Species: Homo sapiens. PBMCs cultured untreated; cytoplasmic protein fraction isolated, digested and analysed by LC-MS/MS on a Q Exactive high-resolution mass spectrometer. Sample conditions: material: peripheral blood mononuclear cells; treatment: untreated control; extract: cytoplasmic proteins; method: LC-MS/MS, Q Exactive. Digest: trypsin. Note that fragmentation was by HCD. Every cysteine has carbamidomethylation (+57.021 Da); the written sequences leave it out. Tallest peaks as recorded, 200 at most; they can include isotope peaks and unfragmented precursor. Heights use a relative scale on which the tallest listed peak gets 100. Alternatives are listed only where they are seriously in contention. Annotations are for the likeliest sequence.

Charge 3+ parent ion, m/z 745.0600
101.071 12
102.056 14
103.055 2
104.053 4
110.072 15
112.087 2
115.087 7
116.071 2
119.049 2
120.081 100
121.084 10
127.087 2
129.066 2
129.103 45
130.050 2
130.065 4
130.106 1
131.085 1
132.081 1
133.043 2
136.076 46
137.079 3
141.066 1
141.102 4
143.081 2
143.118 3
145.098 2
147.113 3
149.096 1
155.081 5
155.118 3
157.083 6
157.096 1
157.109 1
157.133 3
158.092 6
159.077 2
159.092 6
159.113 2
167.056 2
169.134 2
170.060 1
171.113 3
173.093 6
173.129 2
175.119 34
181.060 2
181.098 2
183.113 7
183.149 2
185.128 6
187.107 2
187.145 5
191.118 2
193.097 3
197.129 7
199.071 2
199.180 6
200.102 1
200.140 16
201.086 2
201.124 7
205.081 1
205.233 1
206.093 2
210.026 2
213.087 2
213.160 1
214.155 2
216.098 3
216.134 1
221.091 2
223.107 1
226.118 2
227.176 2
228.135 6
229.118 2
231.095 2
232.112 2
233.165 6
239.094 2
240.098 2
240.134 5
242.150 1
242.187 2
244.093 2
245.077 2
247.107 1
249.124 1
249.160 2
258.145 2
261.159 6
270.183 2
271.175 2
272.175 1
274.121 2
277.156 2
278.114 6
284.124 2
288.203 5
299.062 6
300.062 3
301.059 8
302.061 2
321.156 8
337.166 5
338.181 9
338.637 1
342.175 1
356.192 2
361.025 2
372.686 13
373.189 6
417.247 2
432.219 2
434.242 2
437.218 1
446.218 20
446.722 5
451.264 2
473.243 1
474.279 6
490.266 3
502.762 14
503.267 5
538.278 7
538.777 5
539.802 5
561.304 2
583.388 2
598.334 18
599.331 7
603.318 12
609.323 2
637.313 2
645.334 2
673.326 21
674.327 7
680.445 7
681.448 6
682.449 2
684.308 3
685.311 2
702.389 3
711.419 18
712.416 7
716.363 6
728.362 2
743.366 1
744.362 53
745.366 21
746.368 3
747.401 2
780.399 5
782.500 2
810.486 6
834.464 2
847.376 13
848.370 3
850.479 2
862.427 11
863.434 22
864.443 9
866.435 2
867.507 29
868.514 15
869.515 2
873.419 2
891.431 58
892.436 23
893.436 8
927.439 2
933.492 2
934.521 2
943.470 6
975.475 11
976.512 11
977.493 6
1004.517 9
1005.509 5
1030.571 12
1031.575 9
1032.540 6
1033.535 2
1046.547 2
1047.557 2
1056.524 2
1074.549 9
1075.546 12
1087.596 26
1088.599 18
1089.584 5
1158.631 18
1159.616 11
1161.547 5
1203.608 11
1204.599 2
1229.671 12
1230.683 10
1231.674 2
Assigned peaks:
175.119,y1
338.181,y2
451.264,y3
598.334,y4
711.419,y5
810.486,y6
867.507,y7
1030.571,y8
1087.596,y9
1158.631,y10
1229.671,y11
473.243,b5
673.326,b7
337.166,b7 2+
372.686,b8 2+
891.431,b9
446.218,b9 2+
1004.517,b10
502.762,b10 2+
1075.546,b11
538.278,b11 2+
1203.608,b13
157.109,y1-H2O
158.092,y1-NH3
321.156,y2-NH3
434.242,y3-NH3
850.479,y7-NH3
873.419,b9-H2O
437.218,b9-H2O 2+
645.334,a7
863.434,a9
1047.557,a11
101.071,internal GA-CO
115.087,internal AA-CO
129.066,internal GA
129.103,internal GV-CO
141.066,internal SA-H2O
143.081,internal AA
145.098,internal AT-CO
155.081,internal AT-H2O
157.096,internal GV
157.133,internal LA-CO
159.077,internal SA
173.093,internal AT
185.128,internal LA
193.097,internal GY-CO
200.102,internal AAG
201.086,internal AE
213.160,internal VL
221.091,internal GY
233.165,internal FL-CO
249.160,internal LY-CO
261.159,internal FL
270.183,internal GVL
277.156,internal LY
278.114,internal GYG
417.247,internal GVLF
102.056,E immonium
112.087,R-NH3 immonium
120.081,F immonium
136.076,Y immonium
121.084,F immonium 13C
130.106,internal GV-CO 13C
137.079,Y immonium 13C
373.189,b8 2+ 13C
446.722,b9 2+ 13C
503.267,b10 2+ 13C
538.777,b11 2+ 13C
674.327,b7 13C
712.416,y5 13C
864.443,a9 13C
868.514,y7 13C
869.515,y7 13C2
892.436,b9 13C
893.436,b9 13C2
1031.575,y8 13C
1088.599,y9 13C
1230.683,y11 13C
Candidate sequences:
* RGATSAEAFLAAGYGVLFLYR | 90%
Monoisotopic mass: 2232.1691 Da
Error: -4.9 ppm
Matched intensity: 62%